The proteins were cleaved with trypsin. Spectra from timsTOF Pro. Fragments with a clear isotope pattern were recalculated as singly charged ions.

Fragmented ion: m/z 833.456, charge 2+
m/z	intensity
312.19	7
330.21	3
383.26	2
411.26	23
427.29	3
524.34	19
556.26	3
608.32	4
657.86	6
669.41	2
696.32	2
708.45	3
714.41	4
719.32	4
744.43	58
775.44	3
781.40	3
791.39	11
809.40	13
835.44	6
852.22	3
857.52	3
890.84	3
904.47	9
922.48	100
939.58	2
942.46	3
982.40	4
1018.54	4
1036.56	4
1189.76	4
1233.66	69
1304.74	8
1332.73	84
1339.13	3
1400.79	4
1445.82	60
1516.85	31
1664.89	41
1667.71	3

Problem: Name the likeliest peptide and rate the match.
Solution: EWAHATIIPK[hydroxyisobutyryl]VLAM - probable

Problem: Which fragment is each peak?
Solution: 744.43 (y6+), 857.52 (y7+), 696.32 (b6+), 809.40 (b7+), 922.48 (b8+), 1233.66 (b10+), 1332.73 (b11+), 1445.82 (b12+), 1516.85 (b13+), 791.39 (b7-H2O+), 904.47 (b8-H2O+), 608.32 (b10-H2O++), 657.86 (b11-H2O++), 714.41 (b12-H2O++), 781.40 (a7+), 1304.74 (a11+), 312.19 (PK[hydroxyisobutyryl] internal), 411.26 (PK[hydroxyisobutyryl]V internal), 427.29 (K[hydroxyisobutyryl]VL internal), 524.34 (IPK[hydroxyisobutyryl]V internal)

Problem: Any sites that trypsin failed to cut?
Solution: No, none.

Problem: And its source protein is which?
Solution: Serine/threonine-protein phosphatase 2A 65 kDa regulatory subunit A alpha isoform (Ppp2r1a, Q76MZ3), residues 476 to 489.